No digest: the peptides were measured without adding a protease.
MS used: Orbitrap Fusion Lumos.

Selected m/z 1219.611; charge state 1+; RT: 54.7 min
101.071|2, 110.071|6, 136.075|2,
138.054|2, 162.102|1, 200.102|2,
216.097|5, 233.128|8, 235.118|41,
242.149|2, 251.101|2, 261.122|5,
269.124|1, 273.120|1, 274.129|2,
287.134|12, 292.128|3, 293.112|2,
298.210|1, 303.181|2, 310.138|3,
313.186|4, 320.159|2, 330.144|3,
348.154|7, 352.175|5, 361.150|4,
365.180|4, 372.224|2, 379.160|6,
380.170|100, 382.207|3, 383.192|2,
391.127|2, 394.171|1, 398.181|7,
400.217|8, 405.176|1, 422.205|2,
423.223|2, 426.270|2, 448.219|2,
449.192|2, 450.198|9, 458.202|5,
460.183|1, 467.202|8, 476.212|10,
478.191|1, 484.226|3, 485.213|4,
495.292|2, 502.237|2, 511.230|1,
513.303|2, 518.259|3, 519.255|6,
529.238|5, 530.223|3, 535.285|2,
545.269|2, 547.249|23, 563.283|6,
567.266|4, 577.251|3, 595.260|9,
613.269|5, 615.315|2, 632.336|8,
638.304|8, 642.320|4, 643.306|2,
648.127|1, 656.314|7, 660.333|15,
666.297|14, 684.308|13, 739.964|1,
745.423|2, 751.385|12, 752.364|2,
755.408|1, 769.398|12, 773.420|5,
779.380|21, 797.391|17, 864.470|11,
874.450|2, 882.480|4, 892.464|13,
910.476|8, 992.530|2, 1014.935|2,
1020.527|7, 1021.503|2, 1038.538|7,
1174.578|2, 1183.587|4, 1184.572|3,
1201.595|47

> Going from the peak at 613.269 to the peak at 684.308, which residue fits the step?
The gap amounts to 71.039; the matching residue is alanine (A) at residue mass 71.037.

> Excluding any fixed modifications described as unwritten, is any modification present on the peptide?
Nope.

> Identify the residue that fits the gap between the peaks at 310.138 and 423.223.
Spacing 113.085 -> leucine or isoleucine (L/I), residue mass 113.084.

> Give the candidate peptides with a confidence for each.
{"HPYSQALIQY": 0.99}

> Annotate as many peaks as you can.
{"101.071": "imm Q", "110.071": "imm H", "136.075": "imm Y", "235.118": "b2", "269.124": "internal SQA-H2O", "287.134": "internal SQA", "292.128": "y2-H2O", "298.210": "internal ALI", "310.138": "y2", "313.186": "internal QAL", "330.144": "internal PYS-H2O", "348.154": "internal PYS", "361.150": "internal YSQ-H2O", "379.160": "internal YSQ", "398.181": "b3", "400.217": "internal SQAL", "423.223": "y3", "426.270": "internal QALI", "450.198": "internal YSQA", "476.212": "internal PYSQ", "485.213": "b4", "547.249": "internal PYSQA", "595.260": "b5-H2O", "613.269": "b5", "656.314": "a6", "660.333": "internal PYSQAL", "666.297": "b6-H2O", "684.308": "b6", "769.398": "a7", "779.380": "b7-H2O", "797.391": "b7", "882.480": "a8", "892.464": "b8-H2O", "910.476": "b8", "1020.527": "b9-H2O", "1021.503": "b9-NH3", "1038.538": "b9", "1201.595": "prec-H2O"}

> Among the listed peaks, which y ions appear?
y2 and y3.

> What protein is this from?
Transcription elongation factor SPT6 (SUPT6H, Q7KZ85, Homo sapiens), residues 979 to 988.